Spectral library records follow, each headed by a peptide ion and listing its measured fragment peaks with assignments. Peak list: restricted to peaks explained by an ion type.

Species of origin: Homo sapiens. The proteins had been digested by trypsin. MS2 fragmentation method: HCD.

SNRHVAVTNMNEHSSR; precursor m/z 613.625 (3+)
104.053	13	M immonium
110.071	26	H immonium
173.128	12	VT-CO internal
201.123	12	VT internal
216.097	13	TN internal
243.624	12	y4 2+
297.658	37	b5 2+
333.176	100	b6 2+
349.181	32	y3
382.710	26	b7 2+
424.230	14	b8-H2O 2+
433.233	14	b8 2+
486.240	45	y4
490.256	20	b9 2+
495.240	50	b4
594.308	24	b5
607.951	19	prec-NH3 3+
608.284	28	prec-NH3 3+ isotope
615.281	32	y5
665.347	48	b6
712.297	12	y6-NH3
729.325	68	y6
736.419	14	a7
764.414	23	b7
860.364	31	y7
974.406	37	y8
979.502	23	b9
1075.454	37	y9
Confidence: near certain

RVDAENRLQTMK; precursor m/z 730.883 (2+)
112.087	2	R-NH3 immonium
129.102	6	y1-H2O
147.112	5	y1
256.177	3	b2
278.153	3	y2
354.176	4	b3-NH3
371.202	44	b3
379.200	4	y3
421.217	4	b7 2+
442.240	3	b4
541.787	5	b9 2+
543.287	2	a5
571.282	13	b5
583.800	3	b10-NH3 2+
592.310	5	b10 2+
620.341	4	y5
643.830	5	y11-H2O 2+
649.316	3	b11-NH3 2+
657.831	12	b11 2+
685.322	2	b6
721.878	22	prec-H2O 2+
722.371	100	prec-NH3 2+
824.401	3	b7-NH3
873.456	2	y7-NH3
890.485	13	y7
937.482	5	b8-NH3
1019.521	3	y8
1065.546	4	b9-NH3
1090.563	32	y9
1166.582	3	b10-NH3
1188.570	3	y10-NH3
1205.590	6	y10
1304.656	5	y11
Confidence: near certain